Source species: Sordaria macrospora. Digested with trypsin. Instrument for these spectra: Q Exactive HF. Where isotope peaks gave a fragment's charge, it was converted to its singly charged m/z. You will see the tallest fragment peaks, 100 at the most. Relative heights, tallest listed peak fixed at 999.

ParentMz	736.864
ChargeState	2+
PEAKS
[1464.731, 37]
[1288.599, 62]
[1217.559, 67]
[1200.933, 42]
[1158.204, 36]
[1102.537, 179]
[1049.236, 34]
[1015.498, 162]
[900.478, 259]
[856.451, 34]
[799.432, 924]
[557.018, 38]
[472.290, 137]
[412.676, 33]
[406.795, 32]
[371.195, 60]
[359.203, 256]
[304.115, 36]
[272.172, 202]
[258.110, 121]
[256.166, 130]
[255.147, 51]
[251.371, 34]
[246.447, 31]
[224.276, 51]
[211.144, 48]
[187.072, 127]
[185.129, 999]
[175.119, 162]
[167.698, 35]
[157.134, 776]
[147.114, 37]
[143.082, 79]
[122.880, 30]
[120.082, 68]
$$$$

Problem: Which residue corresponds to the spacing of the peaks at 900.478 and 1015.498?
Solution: The step is 115.020; aspartate (D) has residue mass 115.027 and matches it.

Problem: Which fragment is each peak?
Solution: 175.119: y1, 272.172: y2, 359.203: y3, 472.290: y4, 799.432: y7, 900.478: y8, 1015.498: y9, 1102.537: y10, 1217.559: y11, 1288.599: y12, 185.129: b2, 256.166: b3, 371.195: b4, 255.147: y2-17, 157.134: a2, 143.082: internal AA, 187.072: internal AD, 258.110: internal AAD, 304.115: internal SDT

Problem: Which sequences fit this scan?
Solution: LAADSDTPTELSPR, probability 99%